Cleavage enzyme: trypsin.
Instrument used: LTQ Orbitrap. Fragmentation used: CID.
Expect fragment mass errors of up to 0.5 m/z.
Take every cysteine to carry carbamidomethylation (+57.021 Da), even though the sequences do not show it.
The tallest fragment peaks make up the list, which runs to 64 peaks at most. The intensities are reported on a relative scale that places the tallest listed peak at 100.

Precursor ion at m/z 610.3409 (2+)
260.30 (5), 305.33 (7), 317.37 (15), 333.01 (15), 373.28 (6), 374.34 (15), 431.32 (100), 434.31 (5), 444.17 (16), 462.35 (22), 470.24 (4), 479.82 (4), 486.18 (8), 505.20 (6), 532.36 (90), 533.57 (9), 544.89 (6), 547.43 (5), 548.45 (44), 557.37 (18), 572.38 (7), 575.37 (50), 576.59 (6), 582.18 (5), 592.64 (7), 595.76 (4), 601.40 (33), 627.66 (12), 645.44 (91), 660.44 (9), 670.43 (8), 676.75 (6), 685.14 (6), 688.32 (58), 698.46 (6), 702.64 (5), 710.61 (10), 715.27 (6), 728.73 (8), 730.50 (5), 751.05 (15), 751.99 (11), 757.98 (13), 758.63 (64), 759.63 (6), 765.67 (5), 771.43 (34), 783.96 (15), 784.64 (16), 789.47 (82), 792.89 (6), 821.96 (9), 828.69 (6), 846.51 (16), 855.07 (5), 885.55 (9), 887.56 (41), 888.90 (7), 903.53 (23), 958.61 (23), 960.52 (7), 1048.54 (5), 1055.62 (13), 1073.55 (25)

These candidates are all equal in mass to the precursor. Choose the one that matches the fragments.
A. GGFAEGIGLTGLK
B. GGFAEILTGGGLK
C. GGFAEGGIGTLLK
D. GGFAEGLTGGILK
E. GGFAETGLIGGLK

The peptide is GGFAEILTGGGLK (B).

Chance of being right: 0.99
What each peak is: 260.30 y2, 305.33 a4, 317.37 y3, 374.34 y4, 431.32 y5, 434.31 a5, 444.17 b5-H2O or y9++, 462.35 b5, 479.82 y10++, 532.36 y6, 547.43 a6, 557.37 b6-H2O, 575.37 b6, 601.40 parent-H2O++, 645.44 y7, 660.44 a7, 670.43 b7-H2O, 688.32 b7, 758.63 y8, 759.63 y8 M+1, 771.43 b8-H2O, 789.47 b8, 846.51 b9, 885.55 b10-H2O, 887.56 y9, 903.53 b10, 958.61 y10, 960.52 b11, 1055.62 b12-H2O, 1073.55 b12